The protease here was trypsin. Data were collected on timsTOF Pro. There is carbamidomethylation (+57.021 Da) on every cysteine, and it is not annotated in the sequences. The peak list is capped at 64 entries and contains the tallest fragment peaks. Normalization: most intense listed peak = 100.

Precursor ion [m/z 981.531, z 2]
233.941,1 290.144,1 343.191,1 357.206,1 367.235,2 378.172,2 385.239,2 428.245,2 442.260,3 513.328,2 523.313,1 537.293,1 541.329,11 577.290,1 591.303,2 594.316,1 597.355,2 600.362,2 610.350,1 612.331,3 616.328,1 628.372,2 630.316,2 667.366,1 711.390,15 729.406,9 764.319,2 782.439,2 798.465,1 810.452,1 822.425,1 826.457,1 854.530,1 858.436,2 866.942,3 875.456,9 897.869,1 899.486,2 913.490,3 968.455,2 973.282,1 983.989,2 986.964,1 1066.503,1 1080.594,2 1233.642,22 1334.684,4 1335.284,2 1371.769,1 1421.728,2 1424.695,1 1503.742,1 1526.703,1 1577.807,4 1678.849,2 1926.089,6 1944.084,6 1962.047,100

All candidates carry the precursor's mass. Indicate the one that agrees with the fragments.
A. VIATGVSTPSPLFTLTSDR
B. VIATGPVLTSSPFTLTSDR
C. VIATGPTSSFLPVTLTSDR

Answer: A
Matching the b and y ions to the spectrum gives 15 for A, 8 for B and 8 for C.

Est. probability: 99%
Ions assigned: 290.144: y2+; 591.303: y5+; 1233.642: y11+; 1334.684: y12+; 1421.728: y13+; 1577.807: y15+; 1678.849: y16+; 875.456: y17++; 385.239: b4+; 442.260: b5+; 541.329: b6+; 628.372: b7+; 729.406: b8+; 826.457: b9+; 913.490: b10+; 1503.742: y14-NH3+; 866.942: y17-NH3++; 367.235: b4-H2O+; 523.313: b6-H2O+; 610.350: b7-H2O+; 711.390: b8-H2O+; 600.362: a7+; 798.465: a9+; 1962.047: precursor+